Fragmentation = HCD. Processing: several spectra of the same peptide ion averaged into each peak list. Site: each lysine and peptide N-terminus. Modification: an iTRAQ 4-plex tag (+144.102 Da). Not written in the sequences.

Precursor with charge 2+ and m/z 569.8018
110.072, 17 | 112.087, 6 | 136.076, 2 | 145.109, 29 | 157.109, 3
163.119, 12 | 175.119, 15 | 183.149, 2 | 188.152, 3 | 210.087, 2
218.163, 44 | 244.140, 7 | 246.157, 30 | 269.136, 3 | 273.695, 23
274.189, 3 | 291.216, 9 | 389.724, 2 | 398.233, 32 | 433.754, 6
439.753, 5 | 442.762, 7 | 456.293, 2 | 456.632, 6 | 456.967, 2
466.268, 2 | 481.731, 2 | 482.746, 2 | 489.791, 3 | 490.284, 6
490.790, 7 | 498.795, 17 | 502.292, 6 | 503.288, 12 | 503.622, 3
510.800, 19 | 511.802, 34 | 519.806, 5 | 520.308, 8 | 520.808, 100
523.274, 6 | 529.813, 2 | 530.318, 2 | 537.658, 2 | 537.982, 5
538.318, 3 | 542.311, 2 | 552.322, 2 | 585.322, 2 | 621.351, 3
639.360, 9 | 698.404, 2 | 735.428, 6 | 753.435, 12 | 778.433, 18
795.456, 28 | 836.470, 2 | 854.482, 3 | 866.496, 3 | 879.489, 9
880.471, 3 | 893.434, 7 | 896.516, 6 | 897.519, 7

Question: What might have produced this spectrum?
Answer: {"TPARRS[+79.9663]AR": "95%", "T[+79.9663]PARRSAR": "5%"}

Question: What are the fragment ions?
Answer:
m/z 175.12: y1
m/z 246.16: b1
m/z 893.43: b6
m/z 482.75: b7^2
m/z 157.11: y1-H2O
m/z 698.40: y6-H3PO4
m/z 552.32: b4-H2O
m/z 795.46: b6-H3PO4
m/z 398.23: b6-H3PO4^2
m/z 866.50: b7-H3PO4
m/z 433.75: b7-H3PO4^2
m/z 218.16: a1
m/z 520.81: p-H3PO4^2
m/z 112.09: immonium R-NH3
m/z 145.11: whole tag

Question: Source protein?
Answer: Serine/arginine repetitive matrix protein 2 (Srrm2, Q8BTI8), residues 671 to 678.

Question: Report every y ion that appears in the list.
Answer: y1.

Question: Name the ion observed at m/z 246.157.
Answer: The ion b1 accounts for m/z 246.157: the first residue (T), charge 1+.